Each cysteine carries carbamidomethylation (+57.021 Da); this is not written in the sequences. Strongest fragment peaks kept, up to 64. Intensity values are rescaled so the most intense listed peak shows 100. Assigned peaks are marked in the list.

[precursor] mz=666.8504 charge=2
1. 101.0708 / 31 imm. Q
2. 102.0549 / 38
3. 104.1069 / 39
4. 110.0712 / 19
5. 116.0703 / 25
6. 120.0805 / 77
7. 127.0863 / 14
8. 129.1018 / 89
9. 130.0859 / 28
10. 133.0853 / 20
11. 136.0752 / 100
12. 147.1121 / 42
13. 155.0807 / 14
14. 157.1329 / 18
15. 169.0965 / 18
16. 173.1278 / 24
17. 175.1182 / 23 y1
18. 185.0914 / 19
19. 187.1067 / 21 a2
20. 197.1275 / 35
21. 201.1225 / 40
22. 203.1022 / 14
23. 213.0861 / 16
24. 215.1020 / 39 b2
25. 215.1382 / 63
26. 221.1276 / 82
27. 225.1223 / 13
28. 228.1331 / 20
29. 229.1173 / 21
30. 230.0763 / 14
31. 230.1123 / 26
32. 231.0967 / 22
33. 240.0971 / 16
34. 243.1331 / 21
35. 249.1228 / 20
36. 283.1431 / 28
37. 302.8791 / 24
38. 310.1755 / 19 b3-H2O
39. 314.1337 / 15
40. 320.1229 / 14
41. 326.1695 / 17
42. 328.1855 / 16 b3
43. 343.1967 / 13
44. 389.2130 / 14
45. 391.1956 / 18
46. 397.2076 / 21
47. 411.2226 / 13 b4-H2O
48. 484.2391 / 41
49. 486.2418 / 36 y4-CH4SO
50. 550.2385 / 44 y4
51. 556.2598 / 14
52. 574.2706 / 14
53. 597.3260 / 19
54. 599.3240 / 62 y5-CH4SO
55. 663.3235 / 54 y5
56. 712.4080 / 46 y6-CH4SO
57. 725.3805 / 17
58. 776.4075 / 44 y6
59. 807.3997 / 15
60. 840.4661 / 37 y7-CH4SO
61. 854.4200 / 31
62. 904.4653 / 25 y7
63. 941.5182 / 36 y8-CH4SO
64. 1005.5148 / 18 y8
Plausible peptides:
#1 VDLTQLLNNM[+15.9949]R | 99%
Chemical formula: C55H97N17O19S | Precursor mass error: -0.4 ppm | Intensity explained: 30% | Backbone bonds with an ion: 7 of 10 | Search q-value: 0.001 | Residues the ladder does not order: V1-D2, N8-M10

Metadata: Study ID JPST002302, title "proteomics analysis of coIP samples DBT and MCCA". Sample: Mus musculus. Protein digestion was performed with trypsin. Recorded with HCD fragmentation (instrument: Q Exactive).